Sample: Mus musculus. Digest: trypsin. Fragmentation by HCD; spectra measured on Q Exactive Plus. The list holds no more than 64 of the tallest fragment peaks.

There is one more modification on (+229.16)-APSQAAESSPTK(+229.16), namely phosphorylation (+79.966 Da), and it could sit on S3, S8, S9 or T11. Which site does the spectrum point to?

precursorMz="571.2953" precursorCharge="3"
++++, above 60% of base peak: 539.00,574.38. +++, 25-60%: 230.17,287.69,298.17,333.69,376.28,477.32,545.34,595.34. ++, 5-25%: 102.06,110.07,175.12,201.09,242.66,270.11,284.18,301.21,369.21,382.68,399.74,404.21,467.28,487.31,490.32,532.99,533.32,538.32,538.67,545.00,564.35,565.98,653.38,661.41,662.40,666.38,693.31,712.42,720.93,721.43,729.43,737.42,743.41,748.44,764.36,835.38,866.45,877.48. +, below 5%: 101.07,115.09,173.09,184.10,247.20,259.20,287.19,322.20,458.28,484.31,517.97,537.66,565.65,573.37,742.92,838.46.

The peptide is (+229.16)-APS(+79.97)QAAESSPTK(+229.16), with the modification on S3. There is a fit between b4 at 693.31, y5 at 748.44 and b5 at 764.36 and S3, and none between b4 at 693.31, y5 at 748.44 and b5 at 764.36 and S8. Compatible with y4 at 661.41, y5 at 748.44 and b5 at 764.36: S3. Not compatible: S9. For y3 2+ at 287.69, y2 at 477.32 and y3 at 574.38, S3 gives a match and placement on T11 gives none.

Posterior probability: 0.99
Peak assignments: imm Q = 101.07 | imm E = 102.06 | cleaved tag = 230.17 | y3 2+ = 287.69 | b1 = 301.21 | y4-H2O 2+ = 322.20 | y1 = 376.28 | b3-H3PO4 = 467.28 | y2 = 477.32 | y3 = 574.38 | b4-H3PO4 = 595.34 | y4 = 661.41 | b5-H3PO4 = 666.38 | b4 = 693.31 | y5 = 748.44 | b5 = 764.36 | b6 = 835.38 | b7-H3PO4 = 866.45 | y6 = 877.48